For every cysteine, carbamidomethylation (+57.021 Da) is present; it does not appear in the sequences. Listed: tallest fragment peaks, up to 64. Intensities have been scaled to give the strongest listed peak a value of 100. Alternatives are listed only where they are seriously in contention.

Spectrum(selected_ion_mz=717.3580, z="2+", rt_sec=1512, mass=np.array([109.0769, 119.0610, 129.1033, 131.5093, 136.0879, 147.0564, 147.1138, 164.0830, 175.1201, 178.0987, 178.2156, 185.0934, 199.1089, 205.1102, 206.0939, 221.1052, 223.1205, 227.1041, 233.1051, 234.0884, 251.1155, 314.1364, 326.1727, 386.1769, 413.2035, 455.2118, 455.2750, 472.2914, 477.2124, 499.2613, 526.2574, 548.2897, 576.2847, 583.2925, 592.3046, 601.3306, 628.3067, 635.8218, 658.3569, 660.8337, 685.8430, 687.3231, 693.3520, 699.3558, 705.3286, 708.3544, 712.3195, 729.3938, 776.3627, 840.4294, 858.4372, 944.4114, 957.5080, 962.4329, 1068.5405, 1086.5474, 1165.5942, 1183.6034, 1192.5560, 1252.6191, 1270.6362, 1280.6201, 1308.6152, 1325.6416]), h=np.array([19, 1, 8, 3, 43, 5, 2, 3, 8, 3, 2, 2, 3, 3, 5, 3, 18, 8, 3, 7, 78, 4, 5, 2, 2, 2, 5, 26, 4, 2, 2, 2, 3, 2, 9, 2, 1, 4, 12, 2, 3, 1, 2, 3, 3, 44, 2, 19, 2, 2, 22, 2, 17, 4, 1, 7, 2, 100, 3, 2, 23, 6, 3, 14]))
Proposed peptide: [+26.0157]-HSPEVEAGEPSLR
Confidence: leaning
Assigned peaks:
175.1201,y1
472.2914,y4
601.3306,y5
658.3569,y6
729.3938,y7
858.4372,y8
957.5080,y9
1086.5474,y10
1183.6034,y11
592.3046,y11^2+
1270.6362,y12
635.8218,y12^2+
164.0830,b1
251.1155,b2
477.2124,b4
576.2847,b5
705.3286,b6
776.3627,b7
962.4329,b9
840.4294,y8-H2O
1068.5405,y10-H2O
1165.5942,y11-H2O
1252.6191,y12-H2O
233.1051,b2-H2O
944.4114,b9-H2O
136.0879,a1
223.1205,a2
548.2897,a5
708.3544,p-H2O^2+
185.0934,SP internal
199.1089,PE-CO internal
227.1041,PE internal
314.1364,SPE internal
326.1727,PEV internal
413.2035,SPEV internal
455.2118,PEVE internal
526.2574,PEVEA internal

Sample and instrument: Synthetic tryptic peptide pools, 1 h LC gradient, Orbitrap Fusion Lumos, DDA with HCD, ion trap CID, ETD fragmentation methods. Conditions of this sample: run type: standard; material: synthetic tryptic peptide pool. Note that fragmentation was by HCD. The peptides are synthetic standards.